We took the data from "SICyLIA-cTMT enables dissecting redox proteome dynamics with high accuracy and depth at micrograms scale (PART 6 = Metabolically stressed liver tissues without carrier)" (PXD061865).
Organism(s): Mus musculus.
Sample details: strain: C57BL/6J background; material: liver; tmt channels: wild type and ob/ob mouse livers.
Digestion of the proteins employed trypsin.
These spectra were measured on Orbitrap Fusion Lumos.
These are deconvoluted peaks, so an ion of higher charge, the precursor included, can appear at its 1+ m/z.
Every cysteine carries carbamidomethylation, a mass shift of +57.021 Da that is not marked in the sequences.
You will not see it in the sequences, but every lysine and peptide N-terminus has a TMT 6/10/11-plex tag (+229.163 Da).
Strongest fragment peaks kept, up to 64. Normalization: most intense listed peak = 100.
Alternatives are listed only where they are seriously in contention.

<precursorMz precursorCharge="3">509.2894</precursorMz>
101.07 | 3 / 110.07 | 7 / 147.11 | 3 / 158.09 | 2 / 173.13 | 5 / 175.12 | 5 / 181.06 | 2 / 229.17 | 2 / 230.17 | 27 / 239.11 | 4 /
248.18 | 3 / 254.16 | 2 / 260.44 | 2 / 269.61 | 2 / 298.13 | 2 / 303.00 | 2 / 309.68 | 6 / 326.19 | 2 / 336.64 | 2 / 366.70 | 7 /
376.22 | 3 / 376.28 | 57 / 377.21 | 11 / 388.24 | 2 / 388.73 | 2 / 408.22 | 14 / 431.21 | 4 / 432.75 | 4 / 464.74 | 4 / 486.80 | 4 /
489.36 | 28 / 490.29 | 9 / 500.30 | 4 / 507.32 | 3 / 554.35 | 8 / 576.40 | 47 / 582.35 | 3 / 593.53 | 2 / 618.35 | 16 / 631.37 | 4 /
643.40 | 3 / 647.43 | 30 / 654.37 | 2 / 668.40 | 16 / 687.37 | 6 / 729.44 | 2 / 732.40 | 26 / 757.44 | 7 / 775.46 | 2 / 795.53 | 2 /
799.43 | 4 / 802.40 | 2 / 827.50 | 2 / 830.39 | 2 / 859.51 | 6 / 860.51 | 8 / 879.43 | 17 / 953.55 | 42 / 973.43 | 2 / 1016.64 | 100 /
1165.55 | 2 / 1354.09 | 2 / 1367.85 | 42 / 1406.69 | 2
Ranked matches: {"M[Oxidation]LQNM[Oxidation]ASIK": "99%"}
PTMs: oxidation on M1 and oxidation on M5; Matched intensity: 45%; Observed mass: 1524.846 Da; Residues whose order the peaks leave open: none
Peak annotations:
101.07 | 3 Q immonium / 110.07 | 7 unknown / 147.11 | 3 unknown / 158.09 | 2 unknown / 173.13 | 5 unknown / 175.12 | 5 unknown / 181.06 | 2 unknown / 229.17 | 2 unknown / 230.17 | 27 intact tag / 239.11 | 4 unknown /
248.18 | 3 unknown / 254.16 | 2 unknown / 260.44 | 2 unknown / 269.61 | 2 unknown / 298.13 | 2 unknown / 303.00 | 2 unknown / 309.68 | 6 unknown / 326.19 | 2 unknown / 336.64 | 2 unknown / 366.70 | 7 unknown /
376.22 | 3 unknown / 376.28 | 57 y1 / 377.21 | 11 b1 / 388.24 | 2 unknown / 388.73 | 2 unknown / 408.22 | 14 unknown / 431.21 | 4 unknown / 432.75 | 4 unknown / 464.74 | 4 unknown / 486.80 | 4 unknown /
489.36 | 28 y2 / 490.29 | 9 b2 / 500.30 | 4 unknown / 507.32 | 3 unknown / 554.35 | 8 b3-CH4SO / 576.40 | 47 y3 / 582.35 | 3 unknown / 593.53 | 2 unknown / 618.35 | 16 b3 / 631.37 | 4 unknown /
643.40 | 3 unknown / 647.43 | 30 y4 / 654.37 | 2 unknown / 668.40 | 16 b4-CH4SO / 687.37 | 6 unknown / 729.44 | 2 unknown / 732.40 | 26 b4 / 757.44 | 7 unknown / 775.46 | 2 unknown / 795.53 | 2 unknown /
799.43 | 4 unknown / 802.40 | 2 unknown / 827.50 | 2 unknown / 830.39 | 2 unknown / 859.51 | 6 unknown / 860.51 | 8 unknown / 879.43 | 17 b5 / 953.55 | 42 unknown / 973.43 | 2 unknown / 1016.64 | 100 unknown /
1165.55 | 2 unknown / 1354.09 | 2 unknown / 1367.85 | 42 unknown / 1406.69 | 2 unknown